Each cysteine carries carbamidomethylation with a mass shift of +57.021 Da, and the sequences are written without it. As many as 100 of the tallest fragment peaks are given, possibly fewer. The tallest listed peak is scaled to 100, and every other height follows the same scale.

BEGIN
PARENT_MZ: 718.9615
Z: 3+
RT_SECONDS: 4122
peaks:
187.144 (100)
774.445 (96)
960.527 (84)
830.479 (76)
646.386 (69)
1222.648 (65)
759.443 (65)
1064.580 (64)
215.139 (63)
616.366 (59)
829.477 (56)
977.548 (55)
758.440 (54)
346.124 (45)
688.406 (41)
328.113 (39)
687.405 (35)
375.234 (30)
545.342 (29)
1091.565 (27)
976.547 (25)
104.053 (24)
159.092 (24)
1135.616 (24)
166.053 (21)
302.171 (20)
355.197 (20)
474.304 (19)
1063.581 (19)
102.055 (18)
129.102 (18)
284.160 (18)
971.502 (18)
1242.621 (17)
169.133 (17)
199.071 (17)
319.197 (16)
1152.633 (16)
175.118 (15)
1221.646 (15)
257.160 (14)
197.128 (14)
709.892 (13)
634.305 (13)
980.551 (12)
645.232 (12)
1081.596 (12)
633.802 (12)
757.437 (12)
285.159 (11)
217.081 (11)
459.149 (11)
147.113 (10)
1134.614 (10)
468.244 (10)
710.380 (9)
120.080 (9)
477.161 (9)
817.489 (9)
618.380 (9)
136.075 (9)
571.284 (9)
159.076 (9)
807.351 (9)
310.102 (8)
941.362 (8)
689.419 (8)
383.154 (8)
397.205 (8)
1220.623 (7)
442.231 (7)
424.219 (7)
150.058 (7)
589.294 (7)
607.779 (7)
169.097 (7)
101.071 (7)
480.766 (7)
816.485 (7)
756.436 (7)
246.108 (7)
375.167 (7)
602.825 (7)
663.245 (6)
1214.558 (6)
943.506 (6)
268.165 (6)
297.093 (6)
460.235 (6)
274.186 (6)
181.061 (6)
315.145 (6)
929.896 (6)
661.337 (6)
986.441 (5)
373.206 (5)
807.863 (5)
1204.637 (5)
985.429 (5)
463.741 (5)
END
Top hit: KEDKPEMPMGAPGMGGMGGMM(ox) (45%); else KEDKPEMPMGAPGMGGMGGM(ox)M (10%)
Precursor neutral mass: 2153.863 Da
Assignments (top candidate): 102.055 imm(E), 104.053 imm(M), 166.053 y1, 297.093 y2, 607.779 b11++, 807.351 b16++, 929.896 b19++, 1214.558 b11
Probable second peptide in the scan: TLSASFAAAPSITAK (2+, m/z 718.39): 147.113 y1, 215.139 b2, 302.171 b3, 319.197 y3, 373.206 b4, 460.235 b5, 616.366 y6, 687.405 y7, 758.440 y8, 829.477 y9, 976.547 y10, 1063.581 y11, 1134.614 y12, 1221.646 y13

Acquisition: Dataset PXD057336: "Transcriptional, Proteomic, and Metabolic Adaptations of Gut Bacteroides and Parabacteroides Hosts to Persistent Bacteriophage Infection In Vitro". The peptides result from digestion with trypsin. Acquired on Orbitrap Exploris 480 with HCD.